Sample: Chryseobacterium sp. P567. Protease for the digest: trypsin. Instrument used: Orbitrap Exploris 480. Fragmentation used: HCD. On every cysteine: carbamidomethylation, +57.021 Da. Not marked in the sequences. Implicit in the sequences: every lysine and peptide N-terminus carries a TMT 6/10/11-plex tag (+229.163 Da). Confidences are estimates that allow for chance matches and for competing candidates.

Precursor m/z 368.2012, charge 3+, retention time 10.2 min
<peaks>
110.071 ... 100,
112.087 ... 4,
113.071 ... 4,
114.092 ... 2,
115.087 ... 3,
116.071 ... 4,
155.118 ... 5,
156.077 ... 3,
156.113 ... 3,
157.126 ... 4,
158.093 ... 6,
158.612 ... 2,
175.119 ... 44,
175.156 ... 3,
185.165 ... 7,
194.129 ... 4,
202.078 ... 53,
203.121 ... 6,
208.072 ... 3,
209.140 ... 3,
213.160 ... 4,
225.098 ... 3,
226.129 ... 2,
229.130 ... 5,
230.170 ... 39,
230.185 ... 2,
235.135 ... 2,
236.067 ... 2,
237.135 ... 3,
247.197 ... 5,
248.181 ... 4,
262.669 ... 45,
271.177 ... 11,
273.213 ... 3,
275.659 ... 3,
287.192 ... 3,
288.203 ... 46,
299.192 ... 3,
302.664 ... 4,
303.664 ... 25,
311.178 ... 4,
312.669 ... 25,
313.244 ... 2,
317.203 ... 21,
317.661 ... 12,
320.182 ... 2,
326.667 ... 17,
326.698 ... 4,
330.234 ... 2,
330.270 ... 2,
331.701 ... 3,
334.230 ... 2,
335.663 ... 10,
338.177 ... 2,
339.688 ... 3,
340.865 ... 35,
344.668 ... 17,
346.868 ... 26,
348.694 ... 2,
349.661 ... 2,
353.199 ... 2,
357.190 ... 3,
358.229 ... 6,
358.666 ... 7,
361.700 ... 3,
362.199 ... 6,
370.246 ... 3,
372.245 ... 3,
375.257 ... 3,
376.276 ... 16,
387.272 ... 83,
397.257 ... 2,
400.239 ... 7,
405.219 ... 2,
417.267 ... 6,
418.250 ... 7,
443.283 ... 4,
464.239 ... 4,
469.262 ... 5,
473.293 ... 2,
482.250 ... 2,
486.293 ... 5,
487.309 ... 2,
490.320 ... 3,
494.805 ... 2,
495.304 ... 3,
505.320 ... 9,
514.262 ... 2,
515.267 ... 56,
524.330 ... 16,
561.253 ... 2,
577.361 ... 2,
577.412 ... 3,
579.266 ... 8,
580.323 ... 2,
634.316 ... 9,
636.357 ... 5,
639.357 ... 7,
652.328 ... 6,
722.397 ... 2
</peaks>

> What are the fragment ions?
y1 at 175.119, y2 at 288.203, y3 at 387.272, y4 at 524.330, y4++ at 262.669, y5 at 639.357, y5++ at 320.182, b1 at 317.203, b2 at 464.239, b3 at 579.266, b4++ at 358.666, y1-NH3 at 158.093, y2-NH3 at 271.177, y3-NH3 at 370.246, y6-CH4SO at 722.397, b2-CH4SO at 400.239, b3-CH4SO at 515.267, b3-H2O at 561.253, b4-CH4SO at 652.328, b4-H2O++ at 349.661, parent-CH4SO+++ at 346.868, parent-H2O+++ at 362.199, internal VL-CO at 185.165, internal HV-CO at 209.140, internal VL at 213.160, internal HV at 237.135, H immonium at 110.071, R-NH3 immonium at 112.087, whole tag at 230.170

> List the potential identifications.
SM[Oxidation]N[Deamidated]HVLR (prob. 0.99)

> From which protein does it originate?
Phenylacetate-CoA oxygenase (EG352_17945, A0AAD0YXW2, Chryseobacterium indologenes), residues 153 to 159 (not unique: other genes encoding it, 1).